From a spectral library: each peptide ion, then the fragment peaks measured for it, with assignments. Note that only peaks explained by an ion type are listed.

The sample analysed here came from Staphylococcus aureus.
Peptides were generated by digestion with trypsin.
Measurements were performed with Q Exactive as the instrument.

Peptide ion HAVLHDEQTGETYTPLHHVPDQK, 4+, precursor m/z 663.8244
2515.213		12 "y(22)"
2444.179		6 "y(21)"
2360.111		8 "b(21)-H2O"
2094.974		7 "y(18)"
2066.958		13 "b(18)"
1929.909		17 "b(17)"
1833.885		11 "y(16)-NH3"
1722.844		23 "y(15)"
1704.825		5 "y(15)-H2O"
1621.794		22 "y(14)"
1582.711		19 "b(14)"
1481.660		8 "b(13)"
1463.651		5 "b(13)-H2O"
1453.664		7 "a(13)"
1435.739		17 "y(12)"
1334.674		5 "y(11)"
1217.551		57 "b(11)"
1189.559		16 "b(21)++"
1171.620		12 "y(10)"
1088.509		22 "b(10)"
1070.573		71 "y(9)"
1070.499		11 "b(10)-H2O"
1060.516		8 "a(10)"
1031.488		26 "b(9)"
1013.478		29 "b(9)-H2O"
1003.492		5 "a(9)"
930.441		81 "b(8)"
912.430		5 "b(8)-H2O"
902.447		20 "a(8)"
860.436		39 "y(7)"
831.382		5 "b(15)-H2O++"
802.383		71 "b(7)"
774.388		30 "a(7)"
723.379		29 "y(6)"
673.340		82 "b(6)"
584.329		39 "int(PLHHV)"
558.314		42 "b(5)"
530.319		8 "a(5)"
487.250		100 "y(4)"
469.240		9 "y(4)-H2O"
465.244		6 "int(VLHD)"
449.213		6 "int(HVPD)"
421.255		40 "b(4)"
393.260		6 "a(4)"
390.197		6 "y(3)"
374.193		11 "int(HHV)"
359.155		6 "int(EQT)"
348.201		6 "int(PLH)"
341.145		21 "int(PDQ)"
308.171		27 "b(3)"
290.160		11 "b(3)-H2O"
288.118		9 "int(TGE)"
275.171		55 "y(2)"
275.124		10 "int(HH)"
265.117		8 "int(TY)"
257.160		43 "y(2)-H2O"
253.092		7 "int(HD)"
251.149		6 "int(LH)"
245.076		5 "int(DE)"
237.134		10 "int(HV)"
237.122		8 "int(TY-CO)"
213.087		12 "int(PD)"
209.139		6 "int(HV-CO)"
209.103		44 "b(2)"
187.071		6 "int(GE)"
181.108		13 "a(2)"
147.113		11 "y(1)"
136.075		26 "imm. Y"
130.086		6 "y(1)-NH3"
129.102		18 "y(1)-H2O"
Confidence in the match: 0.99

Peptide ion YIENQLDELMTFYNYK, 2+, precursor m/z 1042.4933
1807.808		19 "y(14)"
1436.677		63 "y(11)"
1333.585		15 "b(11)-NH3"
1323.592		91 "y(10)"
1208.565		39 "y(9)"
1079.527		39 "y(8)"
966.436		88 "y(7)"
835.396		82 "y(6)"
734.350		61 "y(5)"
648.299		26 "b(5)"
631.270		37 "b(5)-NH3"
587.282		66 "y(4)"
520.237		14 "b(4)"
485.234		19 "int(IENQ)"
424.220		56 "y(3)"
406.197		22 "b(3)"
372.152		25 "int(ENQ)"
358.162		16 "int(LDE)"
356.193		10 "int(NQL)"
354.140		34 "int(ENQ-H2O)"
340.149		12 "int(LDE-H2O)"
310.176		21 "y(2)"
278.113		16 "int(YN)"
277.154		46 "b(2)"
250.119		9 "int(YN-CO)"
249.159		100 "a(2)"
243.109		18 "int(NQ)"
136.075		48 "imm. Y"
Confidence in the match: 0.90

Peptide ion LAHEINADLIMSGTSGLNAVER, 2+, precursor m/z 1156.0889
1990.984		19 "b(20)-NH3"
1860.937		30 "y(18)"
1747.858		59 "y(17)"
1633.800		30 "y(16)"
1562.785		48 "y(15)"
1447.753		47 "y(14)"
1334.669		51 "y(13)"
1308.662		10 "b(12)"
1221.590		95 "y(12)"
1204.567		11 "y(12)-NH3"
1147.074		16 "parent-H2O++"
1090.554		61 "y(11)"
1064.026		39 "y(20)++"
1003.512		42 "y(10)"
977.504		42 "b(9)"
864.415		45 "b(8)"
845.440		19 "y(8)"
758.416		12 "y(7)"
749.389		23 "b(7)"
678.355		24 "b(6)"
588.308		19 "y(5)"
564.312		67 "b(5)"
536.315		16 "a(5)"
494.234		10 "int(HEIN)"
474.268		10 "y(4)"
451.229		100 "b(4)"
423.234		18 "a(4)"
338.145		12 "int(AHE)"
322.186		61 "b(3)"
304.176		17 "b(3)-H2O"
304.160		13 "y(2)"
267.108		29 "int(HE)"
175.118		16 "y(1)"
Confidence in the match: 0.99